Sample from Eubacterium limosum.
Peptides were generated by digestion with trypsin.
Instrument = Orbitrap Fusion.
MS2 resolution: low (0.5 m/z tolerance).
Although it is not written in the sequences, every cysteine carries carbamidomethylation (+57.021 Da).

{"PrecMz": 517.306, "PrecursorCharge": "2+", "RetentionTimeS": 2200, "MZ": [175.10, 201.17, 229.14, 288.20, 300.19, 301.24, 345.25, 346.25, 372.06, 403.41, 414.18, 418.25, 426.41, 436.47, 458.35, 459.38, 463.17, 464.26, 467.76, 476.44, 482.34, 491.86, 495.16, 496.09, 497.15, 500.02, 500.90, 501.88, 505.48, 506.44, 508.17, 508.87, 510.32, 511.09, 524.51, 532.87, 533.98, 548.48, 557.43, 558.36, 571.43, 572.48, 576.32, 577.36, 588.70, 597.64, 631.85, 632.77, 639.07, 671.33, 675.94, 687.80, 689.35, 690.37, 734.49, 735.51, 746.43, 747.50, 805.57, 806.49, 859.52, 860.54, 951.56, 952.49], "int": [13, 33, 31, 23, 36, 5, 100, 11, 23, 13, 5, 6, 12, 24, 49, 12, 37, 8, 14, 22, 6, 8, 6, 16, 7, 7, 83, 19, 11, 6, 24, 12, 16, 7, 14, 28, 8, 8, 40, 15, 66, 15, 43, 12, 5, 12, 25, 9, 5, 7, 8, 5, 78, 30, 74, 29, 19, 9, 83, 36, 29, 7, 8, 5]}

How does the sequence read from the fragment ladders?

With a charge of 2+, the precursor at m/z 517.306 amounts to 1032.597 Da as a neutral molecule.

y series, read from the C-terminus, starting from water plus a proton (19.018):
y1 175.10: +156.08 = R
y2 288.20: +113.10 = L/I
y3 345.25: +57.05 = G
y4 458.35: +113.10 = L/I
y5 571.43: +113.08 = L/I
y6 734.49: +163.06 = Y
y7 805.57: +71.08 = A
Interval from the last y ion to the full peptide (MH+): 228.03 = a gap (could be D + L/I, or E + V, or M + P, or N + N, in either order)

With a proton (1.007) as the starting point, the b ladder from the N-terminus reads:
b2 229.14: +228.13 = a gap (could be D + L/I, or E + V, or M + P, or N + N, in either order)
b3 300.19: +71.05 = A
b4 463.17: +162.98 = Y
b5 576.32: +113.15 = L/I
b6 689.35: +113.03 = L/I
b7 746.43: +57.08 = G
b8 859.52: +113.09 = L/I
The gap from the last b ion to the whole peptide (MH+, less water) is 156.07, which corresponds to R

Together the steps give (228.13 Da)AYLLGLR, with each open stretch written as its mass. Any L could be I.

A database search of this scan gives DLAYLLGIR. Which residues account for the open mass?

228.13 Da is DL, whose residues add up to 228.111.
Whole peptide: calculated 1032.597 Da, measured 1032.597.

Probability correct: 0.99
Fragment annotation: {"y3": 345.25, "y7": 805.57, "b6": 689.35, "y6": 734.49, "y5": 571.43, "y4": 458.35, "b5": 576.32, "b4": 463.17, "y7 iso1": 806.49, "b3": 300.19, "a2": 201.17, "b2": 229.14, "b6 iso1": 690.37, "b8": 859.52, "y6 iso1": 735.51, "y2": 288.20, "b7": 746.43, "y5 iso1": 572.48, "y1": 175.10, "y7^2+": 403.41, "y4 iso1": 459.38, "b5 iso1": 577.36, "b7 iso1": 747.50, "b4 iso1": 464.26, "b8 iso1": 860.54, "b6-H2O": 671.33}